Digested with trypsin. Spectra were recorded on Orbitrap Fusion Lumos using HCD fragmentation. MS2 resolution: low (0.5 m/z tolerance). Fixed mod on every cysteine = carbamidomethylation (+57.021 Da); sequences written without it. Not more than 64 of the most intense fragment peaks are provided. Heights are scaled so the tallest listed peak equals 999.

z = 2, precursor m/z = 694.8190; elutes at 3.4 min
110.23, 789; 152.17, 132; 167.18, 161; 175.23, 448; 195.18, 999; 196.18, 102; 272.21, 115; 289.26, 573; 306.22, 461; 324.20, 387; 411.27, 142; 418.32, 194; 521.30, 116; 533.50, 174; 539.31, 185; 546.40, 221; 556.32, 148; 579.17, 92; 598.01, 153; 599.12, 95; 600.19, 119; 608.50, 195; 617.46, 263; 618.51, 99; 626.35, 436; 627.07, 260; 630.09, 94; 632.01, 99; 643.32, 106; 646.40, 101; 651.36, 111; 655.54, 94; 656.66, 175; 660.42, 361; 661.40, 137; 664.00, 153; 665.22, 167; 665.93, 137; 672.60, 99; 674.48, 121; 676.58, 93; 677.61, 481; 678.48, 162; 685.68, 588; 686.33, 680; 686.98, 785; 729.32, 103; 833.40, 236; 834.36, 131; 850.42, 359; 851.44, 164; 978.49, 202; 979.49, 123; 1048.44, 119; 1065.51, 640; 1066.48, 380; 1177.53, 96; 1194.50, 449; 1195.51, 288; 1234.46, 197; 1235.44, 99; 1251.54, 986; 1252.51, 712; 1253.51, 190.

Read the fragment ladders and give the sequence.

A precursor at m/z 694.8190 with charge 2+ means a neutral mass of 1387.623 Da.

y-ion ladder, read starting at the C-terminus, from H2O plus a proton (19.018):
y1 175.23: +156.21 = R
y2 289.26: +114.03 = N
y3 418.32: +129.06 = E
y4 546.40: +128.08 = K/Q
y5 660.42: +114.02 = N
y? 850.42: +190.00 = a stretch that the mass alone does not identify
y? 978.49: +128.07 = K/Q
y? 1065.51: +87.02 = S
y? 1194.50: +128.99 = E
y? 1251.54: +57.04 = G
From: last y ion; to: whole peptide (MH+); difference: 137.09 = H

The b series goes from the N-terminus, and its starting value is a proton (1.007):
b2 195.18: +194.17 = a gap consistent with G + H, or P + P
b3 324.20: +129.02 = E
b4 411.27: +87.07 = S
b5 539.31: +128.04 = K/Q
b? 729.32: +190.01 = a stretch that the mass alone does not identify

From these steps alone: HGES(K/Q)<gap 190.01>N(K/Q)ENR.

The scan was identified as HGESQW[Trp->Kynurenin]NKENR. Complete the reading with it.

- W[Trp->Kynurenin]: calculated 190.074, observed 190.01
The peptide's calculated mass is 1387.623 Da.

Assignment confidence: fairly confident, 90%
Peak labels:
167.18: a2
175.23: y1
195.18: b2
272.21: y2-NH3
289.26: y2
306.22: b3-H2O
324.20: b3
411.27: b4
418.32: y3
521.30: b5-H2O
533.50: y8++
539.31: b5
546.40: y4
598.01: y9++
626.35: y10++
660.42: y5
661.40: y5 M+1
685.68: prec-H2O++
729.32: b6
850.42: y6
851.44: y6 M+1
978.49: y7
979.49: y7 M+1
1065.51: y8
1066.48: y8 M+1
1177.53: y9-NH3
1194.50: y9
1195.51: y9 M+1
1251.54: y10
1252.51: y10 M+1